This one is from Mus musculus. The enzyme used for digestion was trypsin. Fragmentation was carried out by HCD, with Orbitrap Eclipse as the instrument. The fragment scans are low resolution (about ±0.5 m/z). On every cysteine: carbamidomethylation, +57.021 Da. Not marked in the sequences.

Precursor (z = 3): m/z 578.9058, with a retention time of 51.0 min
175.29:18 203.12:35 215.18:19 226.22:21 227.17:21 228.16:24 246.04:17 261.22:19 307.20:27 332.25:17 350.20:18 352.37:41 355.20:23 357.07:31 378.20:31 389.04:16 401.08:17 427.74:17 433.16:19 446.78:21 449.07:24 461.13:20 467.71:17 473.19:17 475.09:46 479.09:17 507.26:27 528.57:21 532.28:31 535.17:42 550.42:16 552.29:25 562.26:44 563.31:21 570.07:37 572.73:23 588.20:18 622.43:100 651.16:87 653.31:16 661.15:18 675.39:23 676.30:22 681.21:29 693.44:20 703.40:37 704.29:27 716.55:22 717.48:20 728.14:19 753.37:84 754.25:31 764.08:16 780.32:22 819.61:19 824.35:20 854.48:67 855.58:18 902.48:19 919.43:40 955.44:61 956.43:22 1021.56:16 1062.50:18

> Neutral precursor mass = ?
Multiplying (m/z − 1.00728) by 3 gives a neutral mass of 1733.696 Da.

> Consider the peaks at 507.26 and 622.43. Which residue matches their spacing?
The gap amounts to 115.17; the matching residue is aspartate (D) at residue mass 115.03.

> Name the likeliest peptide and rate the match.
AMEGYEVTTMDEACK
Conf.: very high

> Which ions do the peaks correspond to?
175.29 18 unassigned
203.12 35 b(2)
215.18 19 unassigned
226.22 21 unassigned
227.17 21 unassigned
228.16 24 unassigned
246.04 17 unassigned
261.22 19 unassigned
307.20 27 y(2)
332.25 17 b(3)
350.20 18 unassigned
352.37 41 unassigned
355.20 23 unassigned
357.07 31 unassigned
378.20 31 y(3)
389.04 16 unassigned
401.08 17 unassigned
427.74 17 y(7)++
433.16 19 unassigned
446.78 21 unassigned
449.07 24 unassigned
461.13 20 unassigned
467.71 17 unassigned
473.19 17 unassigned
475.09 46 unassigned
479.09 17 unassigned
507.26 27 y(4)
528.57 21 unassigned
532.28 31 unassigned
535.17 42 unassigned
550.42 16 unassigned
552.29 25 b(5)
562.26 44 unassigned
563.31 21 unassigned
570.07 37 unassigned
572.73 23 unassigned
588.20 18 unassigned
622.43 100 y(5)
651.16 87 unassigned
653.31 16 a(6)
661.15 18 unassigned
675.39 23 unassigned
676.30 22 unassigned
681.21 29 b(6)
693.44 20 y(12)-H2O++
703.40 37 unassigned
704.29 27 unassigned
716.55 22 unassigned
717.48 20 unassigned
728.14 19 unassigned
753.37 84 y(6)
754.25 31 y(6) iso1
764.08 16 unassigned
780.32 22 b(7)
819.61 19 unassigned
824.35 20 unassigned
854.48 67 y(7)
855.58 18 y(7) iso1
902.48 19 unassigned
919.43 40 unassigned
955.44 61 y(8)
956.43 22 y(8) iso1
1021.56 16 unassigned
1062.50 18 unassigned

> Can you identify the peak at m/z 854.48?
m/z: 854.48 | Ion: y(7) | Description: the last 7 residues (TMDEACK), charge 1+

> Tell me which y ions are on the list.
y2, y3, y4, y5, y6, y7 and y8.